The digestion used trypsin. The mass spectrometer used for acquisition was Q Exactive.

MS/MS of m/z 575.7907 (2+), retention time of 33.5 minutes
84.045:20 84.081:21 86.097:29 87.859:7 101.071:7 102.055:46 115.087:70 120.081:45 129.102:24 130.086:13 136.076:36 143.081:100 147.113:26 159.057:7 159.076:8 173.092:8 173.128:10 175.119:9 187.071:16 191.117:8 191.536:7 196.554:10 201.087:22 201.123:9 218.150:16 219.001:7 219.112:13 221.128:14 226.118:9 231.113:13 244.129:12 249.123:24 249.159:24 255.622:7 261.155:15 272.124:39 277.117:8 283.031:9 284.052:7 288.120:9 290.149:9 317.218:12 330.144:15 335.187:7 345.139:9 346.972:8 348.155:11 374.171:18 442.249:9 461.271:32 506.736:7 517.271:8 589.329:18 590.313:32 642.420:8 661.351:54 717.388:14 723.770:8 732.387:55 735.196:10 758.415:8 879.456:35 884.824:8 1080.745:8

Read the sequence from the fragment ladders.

The precursor at m/z 575.7907, charge 2+, has a neutral mass of 1149.567 Da.

y series | from C-terminus | start H2O + H+ (19.018):
y1 147.113: +128.095 = K
y2 218.150: +71.037 = A
y3 317.218: +99.068 = V
y5 461.271: +144.053 = possibly G + S (order not shown)
y6 590.313: +129.042 = E
y7 661.351: +71.038 = A
y8 732.387: +71.036 = A
y9 879.456: +147.069 = F
Subtracting the last y ion from MH+: 271.12 = possibly D + R (order not shown)

The b series goes from the N-terminus, and its starting value is a proton (1.007):
b2 143.081: +142.074 = tentatively A + A
b3 272.124: +129.043 = E

Together the steps give (142.074 Da)EFAAE(144.053 Da)VAK, with each open stretch written as its mass.

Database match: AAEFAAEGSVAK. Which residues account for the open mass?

142.074 Da is AA, whose residues add up to 142.074.
144.053 Da is GS, whose residues add up to 144.053.
Its calculated mass is 1149.567 Da, and the precursor gives 1149.567.

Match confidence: 99%
Fragment ions: y1 (147.113); y2 (218.150); y3 (317.218); y5 (461.271); y6 (590.313); y7 (661.351); y8 (732.387); y9 (879.456); b2 (143.081); b3 (272.124); y1-H2O (129.102); y1-NH3 (130.086); y2-NH3 (201.123); a2 (115.087); a3 (244.129); internal-EG-CO (159.076); internal-AE-CO (173.092); internal-EG (187.071); internal-FA-CO (191.117); internal-AE (201.087); internal-FA (219.112); internal-EF-CO (249.123); internal-EF (277.117); internal-FAA (290.149); internal-AEF-H2O (330.144); internal-AEGS (345.139); internal-AEF (348.155); immonium E-H2O (84.045); immonium K-NH3 (84.081); immonium E (102.055); immonium F (120.081)